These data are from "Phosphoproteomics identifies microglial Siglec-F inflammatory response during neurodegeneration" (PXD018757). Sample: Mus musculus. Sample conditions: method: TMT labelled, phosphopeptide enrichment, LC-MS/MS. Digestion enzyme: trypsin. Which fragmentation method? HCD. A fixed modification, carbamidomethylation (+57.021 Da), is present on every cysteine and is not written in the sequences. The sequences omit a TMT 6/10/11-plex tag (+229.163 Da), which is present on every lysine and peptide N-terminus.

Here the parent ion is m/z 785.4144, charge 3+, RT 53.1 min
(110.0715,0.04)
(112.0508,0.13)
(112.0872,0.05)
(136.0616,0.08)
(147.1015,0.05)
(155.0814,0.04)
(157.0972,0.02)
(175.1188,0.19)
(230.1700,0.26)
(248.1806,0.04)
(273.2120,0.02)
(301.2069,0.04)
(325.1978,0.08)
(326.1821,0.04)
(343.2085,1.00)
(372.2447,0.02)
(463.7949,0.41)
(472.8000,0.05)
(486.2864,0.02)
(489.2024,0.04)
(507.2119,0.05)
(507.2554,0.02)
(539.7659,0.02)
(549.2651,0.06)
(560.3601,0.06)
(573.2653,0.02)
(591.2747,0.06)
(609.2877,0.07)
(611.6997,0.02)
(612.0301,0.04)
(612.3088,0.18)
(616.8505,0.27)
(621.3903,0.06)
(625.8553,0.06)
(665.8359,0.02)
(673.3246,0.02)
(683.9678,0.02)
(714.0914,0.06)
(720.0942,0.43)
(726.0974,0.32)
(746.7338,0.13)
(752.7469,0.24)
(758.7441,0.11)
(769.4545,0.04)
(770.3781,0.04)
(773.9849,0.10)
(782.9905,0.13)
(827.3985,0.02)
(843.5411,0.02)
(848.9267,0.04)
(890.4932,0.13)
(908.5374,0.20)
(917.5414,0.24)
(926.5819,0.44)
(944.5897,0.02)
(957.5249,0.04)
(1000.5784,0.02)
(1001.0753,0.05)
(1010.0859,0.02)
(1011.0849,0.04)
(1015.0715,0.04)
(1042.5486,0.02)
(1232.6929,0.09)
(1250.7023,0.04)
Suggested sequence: AANKT(ph)PPKS(ph)PGDPAR
ID confidence: 99%
Modifications: phosphorylation on T5 and phosphorylation on S9
Calculated mass: 2353.2165 Da
Error: +2.1 ppm
Intensity explained: 51%
Backbone bonds with an ion: 8 of 14
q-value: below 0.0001
Species: Mus musculus
Order taken from the database: P6-S9, P10-D12, P13-A14
Peak identities:
(110.0715,0.04) ?
(112.0508,0.13) ?
(112.0872,0.05) immonium R-NH3
(136.0616,0.08) ?
(147.1015,0.05) ?
(155.0814,0.04) int(PG)
(157.0972,0.02) ?
(175.1188,0.19) y1
(230.1700,0.26) whole tag
(248.1806,0.04) ?
(273.2120,0.02) a1
(301.2069,0.04) b1
(325.1978,0.08) y3-H2O
(326.1821,0.04) y3-NH3
(343.2085,1.00) y3
(372.2447,0.02) b2
(463.7949,0.41) b5-H3PO4²⁺
(472.8000,0.05) ?
(486.2864,0.02) b3
(489.2024,0.04) ?
(507.2119,0.05) ?
(507.2554,0.02) ?
(539.7659,0.02) ?
(549.2651,0.06) ?
(560.3601,0.06) ?
(573.2653,0.02) ?
(591.2747,0.06) ?
(609.2877,0.07) ?
(611.6997,0.02) ?
(612.0301,0.04) ?
(612.3088,0.18) y6
(616.8505,0.27) y10-H3PO4²⁺
(621.3903,0.06) ?
(625.8553,0.06) ?
(665.8359,0.02) y10²⁺
(673.3246,0.02) ?
(683.9678,0.02) ?
(714.0914,0.06) ?
(720.0942,0.43) ?
(726.0974,0.32) ?
(746.7338,0.13) ?
(752.7469,0.24) parent-H3PO4³⁺
(758.7441,0.11) ?
(769.4545,0.04) ?
(770.3781,0.04) ?
(773.9849,0.10) ?
(782.9905,0.13) ?
(827.3985,0.02) ?
(843.5411,0.02) b4
(848.9267,0.04) ?
(890.4932,0.13) ?
(908.5374,0.20) ?
(917.5414,0.24) ?
(926.5819,0.44) b5-H3PO4
(944.5897,0.02) ?
(957.5249,0.04) b12-H3PO4²⁺
(1000.5784,0.02) ?
(1001.0753,0.05) ?
(1010.0859,0.02) ?
(1011.0849,0.04) ?
(1015.0715,0.04) ?
(1042.5486,0.02) ?
(1232.6929,0.09) y10-H3PO4
(1250.7023,0.04) ?